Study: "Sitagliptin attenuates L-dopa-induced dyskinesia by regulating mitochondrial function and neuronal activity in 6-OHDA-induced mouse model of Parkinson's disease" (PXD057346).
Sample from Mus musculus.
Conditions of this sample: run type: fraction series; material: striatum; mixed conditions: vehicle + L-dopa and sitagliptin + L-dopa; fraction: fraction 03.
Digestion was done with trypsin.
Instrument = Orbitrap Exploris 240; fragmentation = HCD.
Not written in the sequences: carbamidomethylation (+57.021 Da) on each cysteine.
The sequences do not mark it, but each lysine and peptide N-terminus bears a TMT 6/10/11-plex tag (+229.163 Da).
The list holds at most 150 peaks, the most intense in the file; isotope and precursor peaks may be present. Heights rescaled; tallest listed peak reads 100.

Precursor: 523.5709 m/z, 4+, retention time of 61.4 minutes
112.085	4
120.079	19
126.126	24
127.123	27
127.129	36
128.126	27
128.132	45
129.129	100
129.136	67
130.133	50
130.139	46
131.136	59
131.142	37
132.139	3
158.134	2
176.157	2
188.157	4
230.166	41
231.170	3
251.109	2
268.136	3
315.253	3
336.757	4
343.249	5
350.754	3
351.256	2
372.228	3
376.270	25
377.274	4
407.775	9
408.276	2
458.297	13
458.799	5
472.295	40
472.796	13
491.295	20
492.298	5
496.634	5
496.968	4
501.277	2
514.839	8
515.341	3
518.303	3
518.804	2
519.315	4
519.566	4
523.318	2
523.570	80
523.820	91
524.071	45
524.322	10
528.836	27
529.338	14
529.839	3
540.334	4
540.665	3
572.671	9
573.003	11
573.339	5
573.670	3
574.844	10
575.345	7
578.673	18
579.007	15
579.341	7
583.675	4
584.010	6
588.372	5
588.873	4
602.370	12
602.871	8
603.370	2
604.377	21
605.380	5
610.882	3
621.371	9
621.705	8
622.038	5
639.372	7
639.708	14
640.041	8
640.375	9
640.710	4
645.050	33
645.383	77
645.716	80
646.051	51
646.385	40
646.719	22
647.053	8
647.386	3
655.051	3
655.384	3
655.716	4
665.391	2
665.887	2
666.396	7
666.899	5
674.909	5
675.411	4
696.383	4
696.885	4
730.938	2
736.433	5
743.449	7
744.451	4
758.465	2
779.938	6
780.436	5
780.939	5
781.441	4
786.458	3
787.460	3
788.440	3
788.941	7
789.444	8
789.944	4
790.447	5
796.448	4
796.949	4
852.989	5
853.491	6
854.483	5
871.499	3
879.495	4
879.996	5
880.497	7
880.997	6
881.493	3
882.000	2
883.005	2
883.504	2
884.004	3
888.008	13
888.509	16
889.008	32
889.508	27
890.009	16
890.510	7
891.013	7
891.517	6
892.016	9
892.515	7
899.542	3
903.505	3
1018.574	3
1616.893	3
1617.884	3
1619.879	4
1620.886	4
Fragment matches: reporter ion 129.129; p^4+ iso1 523.820; p^4+ 523.570; reporter ion 129.136; reporter ion 131.136; reporter ion 130.133; reporter ion 130.139; p^4+ iso2 524.071; reporter ion 128.132; whole tag 230.166; b4^2+ 472.295; reporter ion 131.142; reporter ion 127.129; reporter ion 128.126; reporter ion 127.123; b5^2+ 528.836; y1 376.270; reporter ion 126.126; y3 604.377; y2 491.295; F immonium 120.079; b5^2+ iso1 529.338; b4^2+ iso1 472.796; b6^2+ 602.370; b10^3+ iso1 573.003; y7^2+ 574.844; p^4+ iso3 524.322; b3^2+ 407.775; b10^3+ 572.671; b6^2+ iso1 602.871; y7^2+ iso1 575.345; y4-NH3 743.449; b7^2+ 666.396; y10^3+ iso1 584.010; b7^2+ iso1 666.899; y3 iso1 605.380; b10^3+ iso2 573.339; b1 343.249; b8^3+ 496.634; y2 iso1 492.298; y9^2+ 696.383; p-NH3^4+ iso1 519.566; b8^3+ iso1 496.968; R-NH3 immonium 112.085; y9^2+ iso1 696.885; y10^3+ 583.675; p-NH3^4+ 519.315; y1 iso1 377.274; y4-NH3 iso1 744.451; a1 315.253; y5-NH3 871.499; b5^2+ iso2 529.839; reporter ion iso1 132.139; whole tag iso1 231.170; y4-NH3^2+ 372.228; y6-NH3 1018.574; y6^2+ 518.303; b2^2+ 350.754; b10^3+ iso3 573.670; y6^2+ iso1 518.804; b3^2+ iso1 408.276; b6^2+ iso2 603.370; b2^2+ iso1 351.256
Ranking:
* LKNELFQRLDK (confidence 99%)
Formula: C87[13C]12H166N21[15N]3O24
Intensity explained: 59%
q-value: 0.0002
Organism: Mus musculus
Residues whose order the peaks leave open: none